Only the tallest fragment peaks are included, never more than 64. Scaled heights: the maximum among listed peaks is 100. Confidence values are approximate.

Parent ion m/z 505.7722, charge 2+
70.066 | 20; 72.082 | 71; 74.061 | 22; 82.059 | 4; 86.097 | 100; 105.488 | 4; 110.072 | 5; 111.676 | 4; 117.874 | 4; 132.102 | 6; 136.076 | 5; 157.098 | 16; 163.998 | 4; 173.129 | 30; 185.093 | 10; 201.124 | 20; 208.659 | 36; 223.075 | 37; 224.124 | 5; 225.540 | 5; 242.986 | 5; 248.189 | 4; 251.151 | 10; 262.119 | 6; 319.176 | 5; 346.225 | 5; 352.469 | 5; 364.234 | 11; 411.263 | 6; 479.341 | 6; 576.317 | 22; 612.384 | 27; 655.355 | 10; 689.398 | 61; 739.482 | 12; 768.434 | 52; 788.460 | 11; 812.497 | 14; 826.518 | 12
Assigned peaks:
- 223.075: y2+ +TC
- 251.151: b2+ +HL
- 364.234: b3+ +L
- 576.317: b5+ +PD
- 689.398: b6+ +I
- 788.460: b7+ +V
- 346.225: b3-H2O+
- 173.129: int VT-CO
- 201.124: int VT
- 70.066: imm P
- 72.082: imm V
- 74.061: imm T
- 86.097: imm L/I
- 110.072: imm H
First choice: HLLPDIVTC (0.98)
Mods: none
Formula: C45H75N11O13S
Monoisotopic mass: 1009.5267 Da
Share of listed intensity explained: 62%
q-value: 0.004
From protein: Cancer-related nucleoside-triphosphatase (NTPCR, Q9BSD7)
Position in protein: 176-184
Protein's organism: Homo sapiens

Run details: The sample comes from Homo sapiens. Sample conditions: material: lung tumor tissue; clinical group: non-small cell lung carcinoma; extract: MHC class I immunoprecipitation (W6/32), eluted peptides. No protease was used to prepare these peptides. Acquisition was done on orbitrap.